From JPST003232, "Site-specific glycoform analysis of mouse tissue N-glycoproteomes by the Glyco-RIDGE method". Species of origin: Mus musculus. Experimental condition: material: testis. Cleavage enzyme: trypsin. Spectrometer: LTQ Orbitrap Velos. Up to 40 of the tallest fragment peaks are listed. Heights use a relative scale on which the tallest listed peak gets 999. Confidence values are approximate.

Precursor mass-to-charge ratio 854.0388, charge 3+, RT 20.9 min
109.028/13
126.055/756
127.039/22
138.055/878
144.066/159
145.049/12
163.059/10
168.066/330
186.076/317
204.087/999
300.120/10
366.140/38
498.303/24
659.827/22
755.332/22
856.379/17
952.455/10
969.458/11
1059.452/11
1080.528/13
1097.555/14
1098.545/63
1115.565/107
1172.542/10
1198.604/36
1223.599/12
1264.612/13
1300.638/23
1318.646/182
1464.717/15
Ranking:
1. STEVSN[Glycan:HexNAc4Hex3Fuc1]HTLK, probability 90%
Theoretical neutral mass: 2559.0957 Da | Error: -0.5 ppm | Intensity explained: 76% | Bond coverage: 4 of 9 | Protein: Angiotensin-converting enzyme (Ace, P09470) | Residues: 695-704 | Precursor neutral mass: 2559.095 Da
Annotation:
  138.06 HexNAc fragment oxonium
  144.07 HexNAc fragment oxonium
  168.07 HexNAc-2H2O oxonium
  186.08 HexNAc-H2O oxonium
  204.09 HexNAc oxonium
  300.12 b3-H2O
  366.14 HexHexNAc oxonium
  498.30 y4
  659.83 Y1++
  755.33 b7
  856.38 b8
  952.46 b9-NH3
  969.46 b9
  1115.57 Y0
  1318.65 Y1
  1464.72 Y1+Fuc